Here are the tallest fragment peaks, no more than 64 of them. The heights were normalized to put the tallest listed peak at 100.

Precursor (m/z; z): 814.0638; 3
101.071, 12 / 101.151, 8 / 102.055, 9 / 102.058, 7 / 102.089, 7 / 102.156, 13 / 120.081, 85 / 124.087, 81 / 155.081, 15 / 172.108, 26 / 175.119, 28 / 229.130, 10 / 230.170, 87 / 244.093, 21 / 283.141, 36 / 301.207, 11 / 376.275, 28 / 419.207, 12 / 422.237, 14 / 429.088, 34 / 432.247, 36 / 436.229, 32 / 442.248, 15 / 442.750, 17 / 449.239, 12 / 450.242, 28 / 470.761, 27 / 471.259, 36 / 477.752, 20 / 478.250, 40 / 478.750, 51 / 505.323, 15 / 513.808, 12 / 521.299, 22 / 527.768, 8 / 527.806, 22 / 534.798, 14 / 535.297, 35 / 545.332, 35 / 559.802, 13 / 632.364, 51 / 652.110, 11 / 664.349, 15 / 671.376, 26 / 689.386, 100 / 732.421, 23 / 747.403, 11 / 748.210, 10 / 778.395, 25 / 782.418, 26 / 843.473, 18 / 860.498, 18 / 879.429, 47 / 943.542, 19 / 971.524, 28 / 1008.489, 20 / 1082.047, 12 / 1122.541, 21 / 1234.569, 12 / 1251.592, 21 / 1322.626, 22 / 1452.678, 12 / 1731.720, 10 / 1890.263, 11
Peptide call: (+229.16)-AMLSGPGQFAENETNEVNFR - 0.99
Mass error: +0.2 ppm
Intensity explained: 47%
Cleavages seen: 14 of 19
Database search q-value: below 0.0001
Neutral mass: 2439.170 Da
Stretches of unproven order: P6-G7, F9-N12, N18-F19
Identified fragments:
101.071, 12 = immonium Q / 101.151, 8 = unknown / 102.055, 9 = immonium E / 102.058, 7 = unknown / 102.089, 7 = unknown / 102.156, 13 = unknown / 120.081, 85 = immonium F / 124.087, 81 = unknown / 155.081, 15 = unknown / 172.108, 26 = unknown / 175.119, 28 = y1 / 229.130, 10 = unknown / 230.170, 87 = tag ion / 244.093, 21 = unknown / 283.141, 36 = internal PGQ / 301.207, 11 = b1 / 376.275, 28 = unknown / 419.207, 12 = y3-NH3 / 422.237, 14 = unknown / 429.088, 34 = unknown / 432.247, 36 = b2 / 436.229, 32 = y3 / 442.248, 15 = unknown / 442.750, 17 = unknown / 449.239, 12 = unknown / 450.242, 28 = unknown / 470.761, 27 = unknown / 471.259, 36 = unknown / 477.752, 20 = unknown / 478.250, 40 = unknown / 478.750, 51 = unknown / 505.323, 15 = unknown / 513.808, 12 = unknown / 521.299, 22 = unknown / 527.768, 8 = unknown / 527.806, 22 = unknown / 534.798, 14 = unknown / 535.297, 35 = y4 / 545.332, 35 = b3 / 559.802, 13 = unknown / 632.364, 51 = b4 / 652.110, 11 = unknown / 664.349, 15 = y5 / 671.376, 26 = b5-H2O / 689.386, 100 = b5 / 732.421, 23 = unknown / 747.403, 11 = unknown / 748.210, 10 = unknown / 778.395, 25 = y6 / 782.418, 26 = unknown / 843.473, 18 = b7 / 860.498, 18 = unknown / 879.429, 47 = y7 / 943.542, 19 = unknown / 971.524, 28 = b8 / 1008.489, 20 = y8 / 1082.047, 12 = unknown / 1122.541, 21 = unknown / 1234.569, 12 = unknown / 1251.592, 21 = unknown / 1322.626, 22 = unknown / 1452.678, 12 = unknown / 1731.720, 10 = unknown / 1890.263, 11 = unknown

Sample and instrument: Organism: Rattus norvegicus. Digest: trypsin. Acquisition was done on LTQ Orbitrap Elite.